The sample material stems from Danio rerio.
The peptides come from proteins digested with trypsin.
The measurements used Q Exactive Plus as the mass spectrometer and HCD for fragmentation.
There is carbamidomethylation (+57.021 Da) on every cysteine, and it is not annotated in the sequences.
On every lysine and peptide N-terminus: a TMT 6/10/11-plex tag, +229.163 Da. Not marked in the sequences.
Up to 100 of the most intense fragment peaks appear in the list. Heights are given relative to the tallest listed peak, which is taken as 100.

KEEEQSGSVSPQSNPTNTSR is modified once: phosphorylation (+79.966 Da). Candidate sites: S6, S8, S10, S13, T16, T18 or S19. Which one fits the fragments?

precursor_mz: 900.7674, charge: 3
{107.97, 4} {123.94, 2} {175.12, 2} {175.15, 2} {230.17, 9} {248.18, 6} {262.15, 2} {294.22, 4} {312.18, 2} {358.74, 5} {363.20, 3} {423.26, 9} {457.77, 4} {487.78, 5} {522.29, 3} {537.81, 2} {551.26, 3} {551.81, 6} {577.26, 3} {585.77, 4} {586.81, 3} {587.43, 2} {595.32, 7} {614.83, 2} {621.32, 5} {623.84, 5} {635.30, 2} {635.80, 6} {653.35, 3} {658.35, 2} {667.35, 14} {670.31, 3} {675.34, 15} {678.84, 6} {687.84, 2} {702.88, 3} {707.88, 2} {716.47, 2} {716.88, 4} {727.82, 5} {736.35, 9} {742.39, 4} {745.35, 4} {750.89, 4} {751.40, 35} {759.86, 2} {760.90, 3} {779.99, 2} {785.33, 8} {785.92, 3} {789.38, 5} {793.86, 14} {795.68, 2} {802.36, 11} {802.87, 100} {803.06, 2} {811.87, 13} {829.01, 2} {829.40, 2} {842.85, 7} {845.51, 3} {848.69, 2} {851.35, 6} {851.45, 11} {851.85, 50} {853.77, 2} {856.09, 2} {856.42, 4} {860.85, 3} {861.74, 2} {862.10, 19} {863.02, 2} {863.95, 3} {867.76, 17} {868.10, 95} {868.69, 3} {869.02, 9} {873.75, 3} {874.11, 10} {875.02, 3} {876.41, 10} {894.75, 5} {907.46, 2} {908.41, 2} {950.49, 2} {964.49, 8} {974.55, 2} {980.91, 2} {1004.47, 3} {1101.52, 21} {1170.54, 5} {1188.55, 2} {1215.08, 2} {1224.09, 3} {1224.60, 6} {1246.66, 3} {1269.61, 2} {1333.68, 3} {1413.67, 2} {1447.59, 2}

For b8++ at 667.35, b9++ at 716.88 and b8 at 1333.68, S10 gives a match and placement on S8 gives none. The assignment to S10 agrees with y10++ at 551.26, y8 at 876.41 and y10 at 1101.52, while the assignment to S13 does not. Take b6++ at 595.32, b7++ at 623.84 and b8++ at 667.35: this evidence fits S10 and not S6. S10 bears the modification, and the peptide is KEEEQSGSVS(ph)PQSNPTNTSR.

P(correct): 99%
Matched peaks:
y1 175.12
y2 262.15
y3 363.20
y6 675.34
y7 789.38
y8 876.41
y9 1004.47
y10 1101.52
y10++ 551.26
b1 587.43
b1++ 294.22
b2 716.47
b2++ 358.74
b3 845.51
b3++ 423.26
b4 974.55
b4++ 487.78
b5++ 551.81
b6++ 595.32
b7 1246.66
b7++ 623.84
b8 1333.68
b8++ 667.35
b9++ 716.88
y11-H3PO4 1170.54
y11-H3PO4++ 585.77
y12-H3PO4 1269.61
y12-H3PO4++ 635.30
y14-H3PO4 1413.67
b6-NH3++ 586.81
b7-H2O++ 614.83
b8-H2O++ 658.35
b9-H2O++ 707.88
b10-H3PO4++ 751.40
b12-H3PO4++ 863.95
b13-H3PO4++ 907.46
b14-H3PO4++ 964.49
precursor-H3PO4+++ 868.10
precursor-H2O+++ 894.75
cleaved tag 230.17